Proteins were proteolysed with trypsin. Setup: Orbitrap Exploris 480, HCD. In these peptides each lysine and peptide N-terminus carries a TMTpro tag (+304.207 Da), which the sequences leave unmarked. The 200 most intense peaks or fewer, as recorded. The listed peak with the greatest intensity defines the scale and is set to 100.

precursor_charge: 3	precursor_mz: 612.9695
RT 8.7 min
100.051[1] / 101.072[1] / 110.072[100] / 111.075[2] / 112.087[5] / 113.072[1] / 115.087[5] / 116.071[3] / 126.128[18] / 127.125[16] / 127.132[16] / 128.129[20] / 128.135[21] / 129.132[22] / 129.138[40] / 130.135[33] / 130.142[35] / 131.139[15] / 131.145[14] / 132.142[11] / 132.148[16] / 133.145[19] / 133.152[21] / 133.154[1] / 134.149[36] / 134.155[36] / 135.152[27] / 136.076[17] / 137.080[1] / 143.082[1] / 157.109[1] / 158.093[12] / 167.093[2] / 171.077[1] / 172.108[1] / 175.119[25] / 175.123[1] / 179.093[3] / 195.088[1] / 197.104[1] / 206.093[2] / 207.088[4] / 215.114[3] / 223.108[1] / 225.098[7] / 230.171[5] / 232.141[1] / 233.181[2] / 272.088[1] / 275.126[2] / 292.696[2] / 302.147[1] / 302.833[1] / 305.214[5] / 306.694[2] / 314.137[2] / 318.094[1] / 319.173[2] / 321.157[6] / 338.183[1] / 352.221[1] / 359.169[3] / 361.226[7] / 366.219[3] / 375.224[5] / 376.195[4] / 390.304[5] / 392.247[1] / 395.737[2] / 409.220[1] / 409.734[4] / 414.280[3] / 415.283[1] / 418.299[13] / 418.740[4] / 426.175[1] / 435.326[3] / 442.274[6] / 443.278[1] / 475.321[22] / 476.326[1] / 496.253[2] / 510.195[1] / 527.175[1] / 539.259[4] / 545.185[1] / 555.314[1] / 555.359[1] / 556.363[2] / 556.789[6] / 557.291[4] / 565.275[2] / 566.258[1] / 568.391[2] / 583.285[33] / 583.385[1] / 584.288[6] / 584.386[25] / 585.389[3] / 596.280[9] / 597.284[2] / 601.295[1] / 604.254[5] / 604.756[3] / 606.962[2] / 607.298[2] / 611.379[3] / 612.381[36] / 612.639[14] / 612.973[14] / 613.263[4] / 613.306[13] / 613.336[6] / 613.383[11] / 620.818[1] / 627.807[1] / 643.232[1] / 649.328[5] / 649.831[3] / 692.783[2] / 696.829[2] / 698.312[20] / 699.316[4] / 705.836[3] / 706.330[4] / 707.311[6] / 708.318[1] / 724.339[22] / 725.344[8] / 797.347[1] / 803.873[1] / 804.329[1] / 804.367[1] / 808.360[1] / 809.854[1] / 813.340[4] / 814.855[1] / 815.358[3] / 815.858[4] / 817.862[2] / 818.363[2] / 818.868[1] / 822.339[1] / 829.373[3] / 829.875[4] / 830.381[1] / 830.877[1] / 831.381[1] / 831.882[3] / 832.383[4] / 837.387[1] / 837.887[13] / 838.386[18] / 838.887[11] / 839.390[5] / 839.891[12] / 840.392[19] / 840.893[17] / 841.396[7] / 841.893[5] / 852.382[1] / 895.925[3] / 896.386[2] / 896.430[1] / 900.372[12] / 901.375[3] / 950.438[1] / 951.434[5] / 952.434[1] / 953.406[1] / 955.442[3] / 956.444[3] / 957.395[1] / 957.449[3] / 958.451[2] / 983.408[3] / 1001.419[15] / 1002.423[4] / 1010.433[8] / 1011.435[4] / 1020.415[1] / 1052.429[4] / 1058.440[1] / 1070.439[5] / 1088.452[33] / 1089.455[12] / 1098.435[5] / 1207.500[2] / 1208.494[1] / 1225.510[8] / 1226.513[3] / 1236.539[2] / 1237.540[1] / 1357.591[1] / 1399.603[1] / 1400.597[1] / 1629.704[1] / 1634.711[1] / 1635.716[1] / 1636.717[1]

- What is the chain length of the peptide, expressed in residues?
  14 amino acid residues.

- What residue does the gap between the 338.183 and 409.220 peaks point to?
  The two peaks differ by 71.037; this matches alanine (A), residue mass 71.037.

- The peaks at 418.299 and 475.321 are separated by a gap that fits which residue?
  Taking the difference yields 57.022, in agreement with glycine (G), residue mass 57.021.

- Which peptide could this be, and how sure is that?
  {"IGHHSTSDDSSAYR": 0.99}

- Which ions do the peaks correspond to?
  110.072 imm. H, 129.138 tag reporter, 134.155 tag reporter, 134.149 tag reporter, 130.142 tag reporter, 130.135 tag reporter, 1088.452 y10, 583.285 y5, 135.152 tag reporter, 584.386 a3, 175.119 y1, 129.132 tag reporter, 475.321 b2, 133.152 tag reporter, 128.135 tag reporter, 698.312 y6, 128.129 tag reporter, 133.145 tag reporter, 126.128 tag reporter, 136.076 imm. Y, 132.148 tag reporter, 127.132 tag reporter, 127.125 tag reporter, 1001.419 y9, 131.139 tag reporter, 131.145 tag reporter, 418.299 b1, 1089.455 y10 isotope, 900.372 y8, 158.093 y1-NH3, 132.142 tag reporter, 1225.510 y11, 225.098 int HS, 584.288 y5 isotope, 321.157 y2-NH3, 604.254 y11-H2O++, 390.304 a1, 112.087 imm. R-NH3, 375.224 b4++, 1070.439 y10-H2O, 305.214 whole tag, 1002.423 y9 isotope, 207.088 int HS-H2O, 699.316 y6 isotope, 418.740 b5++, 813.340 y7, 832.383 b13++ isotope, 409.734 b5-H2O++, 831.882 b13++, 901.375 y8 isotope, 585.389 a3 isotope, 366.219 b4-H2O++, 1226.513 y11 isotope, 705.836 b11-H2O++, 604.756 y11-H2O++ isotope, 983.408 y9-H2O, 306.694 b3++, 111.075 imm. H isotope, 496.253 y4, 167.093 int GH-CO, 606.962 p-H2O+++, 607.298 p-H2O+++ isotope, 275.126 int HH, 1207.500 y11-H2O, 565.275 y5-H2O, 197.104 int HS-CO, 409.220 y3, 137.080 imm. Y isotope, 195.088 int GH, 318.094 int SDD, 133.154 tag reporter, 157.109 y1-H2O, 338.183 y2, 566.258 y5-NH3, 627.807 b9++, 1208.494 y11-H2O isotope, 476.326 b2 isotope